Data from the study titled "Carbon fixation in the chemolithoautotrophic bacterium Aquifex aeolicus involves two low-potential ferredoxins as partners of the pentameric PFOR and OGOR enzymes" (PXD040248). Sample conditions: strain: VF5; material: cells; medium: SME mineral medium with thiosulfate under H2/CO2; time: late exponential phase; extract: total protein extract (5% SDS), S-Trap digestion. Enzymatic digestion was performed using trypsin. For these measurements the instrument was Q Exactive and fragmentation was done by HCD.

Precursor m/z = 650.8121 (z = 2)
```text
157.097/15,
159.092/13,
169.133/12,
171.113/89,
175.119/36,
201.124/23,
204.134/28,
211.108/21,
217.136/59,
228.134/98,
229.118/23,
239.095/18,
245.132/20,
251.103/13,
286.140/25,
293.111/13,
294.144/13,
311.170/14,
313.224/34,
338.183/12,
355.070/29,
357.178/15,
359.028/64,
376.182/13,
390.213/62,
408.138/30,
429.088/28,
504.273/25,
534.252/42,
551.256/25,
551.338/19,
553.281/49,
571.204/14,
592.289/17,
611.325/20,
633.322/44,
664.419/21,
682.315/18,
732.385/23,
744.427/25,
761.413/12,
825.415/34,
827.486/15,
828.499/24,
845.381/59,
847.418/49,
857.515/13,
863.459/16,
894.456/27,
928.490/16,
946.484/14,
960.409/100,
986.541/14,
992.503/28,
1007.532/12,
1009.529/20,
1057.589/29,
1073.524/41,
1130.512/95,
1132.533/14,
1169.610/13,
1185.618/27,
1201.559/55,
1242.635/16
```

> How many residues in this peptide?
A total of 11 residues.

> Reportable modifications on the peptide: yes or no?
No.

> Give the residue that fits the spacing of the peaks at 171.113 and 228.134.
The match is glycine (G): gap 57.021, residue mass 57.021.

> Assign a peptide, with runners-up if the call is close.
1. VAGIDYEYWGK	confident, 99%

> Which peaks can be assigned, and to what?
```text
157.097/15 ?,
159.092/13 imm. W,
169.133/12 ?,
171.113/89 b2,
175.119/36 ?,
201.124/23 ?,
204.134/28 y2,
211.108/21 ?,
217.136/59 ?,
228.134/98 b3,
229.118/23 ?,
239.095/18 ?,
245.132/20 ?,
251.103/13 ?,
286.140/25 int(GID),
293.111/13 ?,
294.144/13 ?,
311.170/14 ?,
313.224/34 ?,
338.183/12 ?,
355.070/29 ?,
357.178/15 int(AGID),
359.028/64 ?,
376.182/13 ?,
390.213/62 y3,
408.138/30 int(DYE),
429.088/28 ?,
504.273/25 ?,
534.252/42 ?,
551.256/25 ?,
551.338/19 ?,
553.281/49 y4,
571.204/14 int(DYEY),
592.289/17 ?,
611.325/20 ?,
633.322/44 ?,
664.419/21 ?,
682.315/18 y5,
732.385/23 ?,
744.427/25 ?,
761.413/12 ?,
825.415/34 ?,
827.486/15 ?,
828.499/24 ?,
845.381/59 y6,
847.418/49 ?,
857.515/13 ?,
863.459/16 ?,
894.456/27 ?,
928.490/16 ?,
946.484/14 ?,
960.409/100 y7,
986.541/14 ?,
992.503/28 ?,
1007.532/12 ?,
1009.529/20 ?,
1057.589/29 ?,
1073.524/41 ?,
1130.512/95 y9,
1132.533/14 ?,
1169.610/13 ?,
1185.618/27 ?,
1201.559/55 y10,
1242.635/16 ?
```
Probably co-isolated: VPVKDPEELVDVVGTGGDK [z=3] - 376.182 is y4, 534.252 is y6, 633.322 is y7, 732.385 is y8, 847.418 is y9, 894.456 is b8, 946.484 is y10